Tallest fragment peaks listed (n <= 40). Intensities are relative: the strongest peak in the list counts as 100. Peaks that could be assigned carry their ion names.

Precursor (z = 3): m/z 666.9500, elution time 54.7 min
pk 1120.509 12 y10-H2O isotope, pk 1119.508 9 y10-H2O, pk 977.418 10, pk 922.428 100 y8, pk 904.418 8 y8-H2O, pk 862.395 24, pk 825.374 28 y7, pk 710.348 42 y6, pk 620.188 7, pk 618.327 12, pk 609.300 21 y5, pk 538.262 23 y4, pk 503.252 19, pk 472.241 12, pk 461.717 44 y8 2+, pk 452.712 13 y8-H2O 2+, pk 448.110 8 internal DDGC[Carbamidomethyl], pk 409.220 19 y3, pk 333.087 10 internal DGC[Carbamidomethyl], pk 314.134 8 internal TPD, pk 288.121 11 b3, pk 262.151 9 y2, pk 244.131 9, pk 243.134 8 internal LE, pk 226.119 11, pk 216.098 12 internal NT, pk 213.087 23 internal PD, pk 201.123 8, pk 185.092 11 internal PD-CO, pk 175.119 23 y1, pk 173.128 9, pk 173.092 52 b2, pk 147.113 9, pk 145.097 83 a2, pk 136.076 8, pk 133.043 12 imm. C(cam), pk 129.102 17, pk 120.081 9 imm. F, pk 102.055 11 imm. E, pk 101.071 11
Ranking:
* TADDGC[Carbamidomethyl]LENTPDTAEFSR | secure
PTMs: carbamidomethylation on C6; Formula: C80H123N23O35S; Precursor error: +0.5 ppm; Bonds covered: 10 of 17; Protein match: Neuroendocrine protein 7B2 (SCG5, P05408); Position in protein: 125-142; Order not fixed by the main ion series: T1-A2, D4-T10

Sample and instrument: Species in the dataset: Homo sapiens and Mus musculus. Sample details: material: pancreatic islets. For digestion, trypsin was used. The measurements used Q Exactive as the mass spectrometer and HCD for fragmentation.